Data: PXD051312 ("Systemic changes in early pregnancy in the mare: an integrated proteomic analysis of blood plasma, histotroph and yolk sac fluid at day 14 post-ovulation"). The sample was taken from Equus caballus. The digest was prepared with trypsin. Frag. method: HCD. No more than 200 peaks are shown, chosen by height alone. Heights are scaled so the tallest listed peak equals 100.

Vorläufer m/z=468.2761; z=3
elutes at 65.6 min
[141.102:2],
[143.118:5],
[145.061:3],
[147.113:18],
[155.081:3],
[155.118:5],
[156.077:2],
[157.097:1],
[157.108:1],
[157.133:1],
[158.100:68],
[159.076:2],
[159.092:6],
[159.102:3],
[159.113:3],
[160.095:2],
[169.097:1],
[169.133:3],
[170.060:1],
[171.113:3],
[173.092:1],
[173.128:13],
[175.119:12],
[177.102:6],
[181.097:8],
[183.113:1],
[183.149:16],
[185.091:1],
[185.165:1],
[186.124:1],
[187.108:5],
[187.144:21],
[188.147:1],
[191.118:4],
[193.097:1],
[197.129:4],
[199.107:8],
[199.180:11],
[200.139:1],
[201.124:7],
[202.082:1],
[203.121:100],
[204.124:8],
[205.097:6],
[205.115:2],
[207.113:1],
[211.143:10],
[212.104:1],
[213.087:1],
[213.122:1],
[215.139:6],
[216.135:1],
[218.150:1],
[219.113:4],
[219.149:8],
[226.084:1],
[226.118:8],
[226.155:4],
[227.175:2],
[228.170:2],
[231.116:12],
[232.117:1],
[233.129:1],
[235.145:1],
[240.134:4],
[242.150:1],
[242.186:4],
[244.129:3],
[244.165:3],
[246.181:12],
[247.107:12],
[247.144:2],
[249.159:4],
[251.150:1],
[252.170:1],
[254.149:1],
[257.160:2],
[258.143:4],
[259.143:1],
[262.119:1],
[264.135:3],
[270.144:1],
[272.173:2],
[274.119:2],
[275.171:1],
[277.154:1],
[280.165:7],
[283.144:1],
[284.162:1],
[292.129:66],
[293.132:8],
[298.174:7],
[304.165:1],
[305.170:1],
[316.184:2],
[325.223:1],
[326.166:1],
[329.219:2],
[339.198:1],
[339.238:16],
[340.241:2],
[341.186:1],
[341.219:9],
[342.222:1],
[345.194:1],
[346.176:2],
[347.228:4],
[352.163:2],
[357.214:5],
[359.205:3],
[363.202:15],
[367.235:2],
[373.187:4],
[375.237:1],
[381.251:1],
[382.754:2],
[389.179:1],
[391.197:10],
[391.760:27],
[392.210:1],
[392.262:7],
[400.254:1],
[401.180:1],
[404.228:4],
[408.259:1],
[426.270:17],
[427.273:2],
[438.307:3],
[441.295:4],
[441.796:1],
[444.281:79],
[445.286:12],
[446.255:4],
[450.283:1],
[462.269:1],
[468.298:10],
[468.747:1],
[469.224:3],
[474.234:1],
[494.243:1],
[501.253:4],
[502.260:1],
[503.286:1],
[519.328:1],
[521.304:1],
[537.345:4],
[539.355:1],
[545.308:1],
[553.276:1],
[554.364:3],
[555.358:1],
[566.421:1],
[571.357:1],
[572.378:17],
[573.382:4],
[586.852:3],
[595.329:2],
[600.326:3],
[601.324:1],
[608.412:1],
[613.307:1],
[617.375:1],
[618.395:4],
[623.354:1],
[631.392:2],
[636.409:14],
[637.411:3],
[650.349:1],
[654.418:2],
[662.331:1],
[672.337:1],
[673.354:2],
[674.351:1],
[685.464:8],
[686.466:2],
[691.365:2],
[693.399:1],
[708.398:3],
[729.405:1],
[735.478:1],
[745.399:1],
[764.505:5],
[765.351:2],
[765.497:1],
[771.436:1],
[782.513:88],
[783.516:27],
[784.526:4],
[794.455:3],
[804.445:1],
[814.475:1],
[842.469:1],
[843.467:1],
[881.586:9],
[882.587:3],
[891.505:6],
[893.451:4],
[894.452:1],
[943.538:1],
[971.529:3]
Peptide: MVSGFVPLKPTVK (confidence 99%)
Elemental formula: C66H111N15O16S
Precursor neutral mass: 1401.806 Da
Order taken from the database: M1-V2, S3-F5
Annotated peaks: y1 +K at 147.113, y2 +V at 246.181, y3 +T at 347.228, y4 +P at 444.281, y5 +K at 572.378, y6 +L at 685.464, y7 +P at 782.513, y7++ at 391.760, y8 +V at 881.586, y8++ at 441.295, y11++ +SGF at 586.852, b2 +MV at 231.116, y2-H2O at 228.170, y3-H2O at 329.219, y4-H2O at 426.270, y5-H2O at 554.364, y7-H2O at 764.505, y7-H2O++ at 382.754, a2 at 203.121, precursor-H2O+++ at 462.269, int SG at 145.061, int VS-CO at 159.113, int VS-H2O at 169.097, int VP-CO at 169.133, int PT-CO at 171.113, int TV-CO at 173.128, int GF-CO at 177.102, int PT-H2O at 181.097, int TV-H2O at 183.113, int PL-CO at 183.149, int VS at 187.108, int VP at 197.129, int PT at 199.107, int TV at 201.124, int GF at 205.097, int PL at 211.143, int FV-CO at 219.149, int VSG-H2O at 226.118, int KP at 226.155, int LK at 242.186, int VSG at 244.129, int FV at 247.144, int SGF-H2O at 274.119, int PTV-H2O at 280.165, int SGF at 292.129, int PTV at 298.174, int GFV at 304.165, int PLK at 339.238, int VSGF at 391.197, int VPLK at 438.307, int PLKPTV at 636.409, a2 isotope at 204.124, b2 isotope at 232.117, int SGF isotope at 293.132, int PLK isotope at 340.241, y7++ isotope at 392.262, y4-H2O isotope at 427.273, y8++ isotope at 441.796, y4 isotope at 445.286, y5 isotope at 573.382, int PLKPTV isotope at 637.411, y6 isotope at 686.466, y7 isotope at 783.516, y7 2nd isotope at 784.526, y8 isotope at 882.587